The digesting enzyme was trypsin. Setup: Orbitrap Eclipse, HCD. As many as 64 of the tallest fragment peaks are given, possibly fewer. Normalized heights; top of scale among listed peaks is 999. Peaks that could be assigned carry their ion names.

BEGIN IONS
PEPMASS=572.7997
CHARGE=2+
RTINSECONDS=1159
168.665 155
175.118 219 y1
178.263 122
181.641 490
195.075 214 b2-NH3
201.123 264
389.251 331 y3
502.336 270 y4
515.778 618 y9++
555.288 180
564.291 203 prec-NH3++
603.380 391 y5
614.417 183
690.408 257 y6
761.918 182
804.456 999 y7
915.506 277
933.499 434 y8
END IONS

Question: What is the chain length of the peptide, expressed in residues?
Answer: Its length is 10 residues.

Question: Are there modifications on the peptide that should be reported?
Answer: No modifications to list.

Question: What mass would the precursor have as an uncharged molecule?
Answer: It comes to 1143.585 Da, via (m/z − 1.00728) × 2.

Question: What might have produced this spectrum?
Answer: NPENSTLLTR
Confidence: high
Alternatives: none in contention

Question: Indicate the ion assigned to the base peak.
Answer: That's y7 at m/z 804.456, in other words the last 7 residues (NSTLLTR), charge 1+.

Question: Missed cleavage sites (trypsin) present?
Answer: No site was missed.

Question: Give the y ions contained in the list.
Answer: y1, y3, y4, y5, y6, y7, y8 and y9.

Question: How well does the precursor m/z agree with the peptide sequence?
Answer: The calculated m/z is 572.8015, so the error is -3.1 ppm.